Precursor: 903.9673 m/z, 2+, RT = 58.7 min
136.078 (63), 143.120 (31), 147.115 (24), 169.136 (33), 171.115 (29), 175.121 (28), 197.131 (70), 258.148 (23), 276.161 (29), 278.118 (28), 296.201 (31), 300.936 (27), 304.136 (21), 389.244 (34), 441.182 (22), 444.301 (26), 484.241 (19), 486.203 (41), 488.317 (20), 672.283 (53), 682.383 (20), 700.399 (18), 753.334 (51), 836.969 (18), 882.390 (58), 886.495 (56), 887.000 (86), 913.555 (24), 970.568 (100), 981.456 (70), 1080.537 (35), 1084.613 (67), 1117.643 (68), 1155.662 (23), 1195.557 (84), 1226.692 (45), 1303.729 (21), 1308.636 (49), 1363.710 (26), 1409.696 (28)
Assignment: EPYNWFGPQSLVIEK (0.90)
Elemental formula: C86H123N19O24; Monoisotopic mass: 1805.8988 Da; Mass error: +11.7 ppm; Bonds covered: 8 of 14; Residues the ladder does not order: E1-N4, P8-L11
Assignments: {"136.078": "imm(Y)", "147.115": "y(1)+", "258.148": "y(2)-H2O+", "276.161": "y(2)+", "389.244": "y(3)+", "486.203": "b(4)-H2O+", "488.317": "y(4)+", "672.283": "b(5)-H2O+", "913.555": "y(8)+", "970.568": "y(9)+", "1117.643": "y(10)+", "1303.729": "y(11)+"}

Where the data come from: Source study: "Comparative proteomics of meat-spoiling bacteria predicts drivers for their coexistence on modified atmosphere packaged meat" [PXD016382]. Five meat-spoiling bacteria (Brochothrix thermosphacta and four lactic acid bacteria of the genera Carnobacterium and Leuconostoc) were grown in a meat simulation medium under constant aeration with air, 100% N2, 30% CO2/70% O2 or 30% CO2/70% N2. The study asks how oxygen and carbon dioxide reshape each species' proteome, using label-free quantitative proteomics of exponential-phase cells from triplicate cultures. The sample: material: bacterial cells; medium: meat simulation medium; time: exponential growth phase. Digested with trypsin. Spectra were acquired by HCD fragmentation; the instrument was Q Exactive HF-X.